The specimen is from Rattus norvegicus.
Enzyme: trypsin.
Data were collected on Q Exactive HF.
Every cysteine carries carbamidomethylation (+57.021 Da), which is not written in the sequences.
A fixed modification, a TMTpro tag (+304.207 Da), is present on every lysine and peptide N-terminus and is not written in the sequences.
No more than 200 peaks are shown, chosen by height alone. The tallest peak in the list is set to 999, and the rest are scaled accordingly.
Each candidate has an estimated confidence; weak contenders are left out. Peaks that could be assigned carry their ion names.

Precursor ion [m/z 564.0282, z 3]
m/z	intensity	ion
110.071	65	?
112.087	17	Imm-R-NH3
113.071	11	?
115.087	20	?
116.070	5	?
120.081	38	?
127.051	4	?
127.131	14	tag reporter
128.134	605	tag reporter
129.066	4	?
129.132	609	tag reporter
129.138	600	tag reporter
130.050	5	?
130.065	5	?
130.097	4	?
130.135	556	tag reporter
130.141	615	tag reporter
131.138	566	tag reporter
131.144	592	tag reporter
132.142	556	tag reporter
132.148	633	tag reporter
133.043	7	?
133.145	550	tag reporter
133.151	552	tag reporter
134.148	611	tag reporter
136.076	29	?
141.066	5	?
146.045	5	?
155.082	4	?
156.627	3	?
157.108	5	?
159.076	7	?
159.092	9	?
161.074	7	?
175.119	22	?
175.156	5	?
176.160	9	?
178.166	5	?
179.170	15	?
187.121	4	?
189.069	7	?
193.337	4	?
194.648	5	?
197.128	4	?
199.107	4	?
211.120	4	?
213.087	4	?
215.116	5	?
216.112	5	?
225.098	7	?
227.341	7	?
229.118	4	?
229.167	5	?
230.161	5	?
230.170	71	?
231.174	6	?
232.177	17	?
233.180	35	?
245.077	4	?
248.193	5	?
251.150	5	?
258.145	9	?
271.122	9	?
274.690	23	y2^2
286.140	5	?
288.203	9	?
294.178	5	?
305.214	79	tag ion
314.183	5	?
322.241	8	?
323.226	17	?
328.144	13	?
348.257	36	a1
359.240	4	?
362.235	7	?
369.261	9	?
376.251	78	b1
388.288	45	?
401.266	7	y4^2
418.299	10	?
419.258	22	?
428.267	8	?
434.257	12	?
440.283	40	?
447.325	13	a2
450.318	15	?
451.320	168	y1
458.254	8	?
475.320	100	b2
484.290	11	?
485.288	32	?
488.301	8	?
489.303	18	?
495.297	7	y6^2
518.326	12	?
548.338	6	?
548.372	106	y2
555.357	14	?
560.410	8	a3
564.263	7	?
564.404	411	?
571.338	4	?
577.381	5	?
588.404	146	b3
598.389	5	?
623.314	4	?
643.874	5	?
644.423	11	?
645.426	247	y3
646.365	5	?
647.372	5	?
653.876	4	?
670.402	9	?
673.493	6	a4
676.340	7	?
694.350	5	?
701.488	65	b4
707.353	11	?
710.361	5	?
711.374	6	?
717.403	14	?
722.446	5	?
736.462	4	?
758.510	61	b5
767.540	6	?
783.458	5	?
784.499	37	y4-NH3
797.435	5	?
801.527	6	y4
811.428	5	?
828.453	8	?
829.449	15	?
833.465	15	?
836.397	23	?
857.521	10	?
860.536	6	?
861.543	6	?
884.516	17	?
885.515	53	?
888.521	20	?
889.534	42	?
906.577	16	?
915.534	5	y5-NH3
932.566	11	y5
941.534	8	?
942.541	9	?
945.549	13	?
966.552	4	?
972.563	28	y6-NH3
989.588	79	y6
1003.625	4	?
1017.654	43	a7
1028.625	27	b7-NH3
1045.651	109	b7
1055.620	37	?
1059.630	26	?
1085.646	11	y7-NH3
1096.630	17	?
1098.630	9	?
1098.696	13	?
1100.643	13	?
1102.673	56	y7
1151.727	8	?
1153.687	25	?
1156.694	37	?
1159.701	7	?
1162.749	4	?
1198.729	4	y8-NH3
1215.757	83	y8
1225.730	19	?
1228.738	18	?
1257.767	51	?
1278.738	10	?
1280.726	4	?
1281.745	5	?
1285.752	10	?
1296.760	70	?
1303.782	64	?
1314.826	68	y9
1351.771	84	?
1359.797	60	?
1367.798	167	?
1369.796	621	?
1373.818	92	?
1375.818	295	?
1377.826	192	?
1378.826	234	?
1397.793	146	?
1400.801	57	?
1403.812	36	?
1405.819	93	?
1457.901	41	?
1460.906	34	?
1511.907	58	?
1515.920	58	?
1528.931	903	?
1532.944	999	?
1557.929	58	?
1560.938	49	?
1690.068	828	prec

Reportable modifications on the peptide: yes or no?
Modifications to report: none.

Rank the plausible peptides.
AVLIGMRPPK
Confidence in the match: 99%

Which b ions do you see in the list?
b1, b2, b3, b4, b5 and b7.

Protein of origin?
La ribonucleoprotein domain family, member 6 (Predicted) (Larp6, A6J549), residues 288 to 297.

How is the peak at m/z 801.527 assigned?
Ion y4 is the peak at m/z 801.527: the last 4 residues (RPPK), charge 1+.

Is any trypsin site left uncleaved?
No missed cleavages.